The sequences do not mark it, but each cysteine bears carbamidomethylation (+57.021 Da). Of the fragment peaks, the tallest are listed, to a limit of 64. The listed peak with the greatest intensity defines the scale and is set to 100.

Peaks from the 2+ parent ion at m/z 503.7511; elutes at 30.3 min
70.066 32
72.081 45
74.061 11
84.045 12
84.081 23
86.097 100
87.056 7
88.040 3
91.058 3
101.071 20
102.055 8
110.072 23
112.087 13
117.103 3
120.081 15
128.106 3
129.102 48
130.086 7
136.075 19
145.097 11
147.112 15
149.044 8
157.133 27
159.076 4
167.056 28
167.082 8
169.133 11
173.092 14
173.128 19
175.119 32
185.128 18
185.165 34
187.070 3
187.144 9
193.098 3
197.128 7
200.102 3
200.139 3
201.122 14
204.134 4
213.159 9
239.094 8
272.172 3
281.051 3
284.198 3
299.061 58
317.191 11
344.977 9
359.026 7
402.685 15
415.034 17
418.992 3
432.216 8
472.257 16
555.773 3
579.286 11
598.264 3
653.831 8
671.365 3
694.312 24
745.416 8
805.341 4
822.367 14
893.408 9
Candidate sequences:
1. LAQDFDAAR: almost certain, 99%
Chemical formula: C43H67N13O15; Precursor error: -0.3 ppm; Intensity explained: 36%; Bonds covered: 7 of 8; Measured neutral mass: 1005.488 Da
Annotation: 84.045: Imm-Q-NH3; 86.097: Imm-L/I; 88.040: Imm-D; 101.071: Imm-Q; 112.087: Imm-R-NH3; 120.081: Imm-F; 157.133: a2; 175.119: y1; 185.128: b2; 317.191: y3; 402.685: y7-H2O++; 432.216: y4; 579.286: y5; 694.312: y6; 805.341: y7-NH3; 822.367: y7; 893.408: y8

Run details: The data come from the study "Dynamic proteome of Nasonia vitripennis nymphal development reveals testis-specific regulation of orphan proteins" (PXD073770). Organism(s): Nasonia vitripennis. Cleavage enzyme: trypsin. Recorded on Q Exactive HF.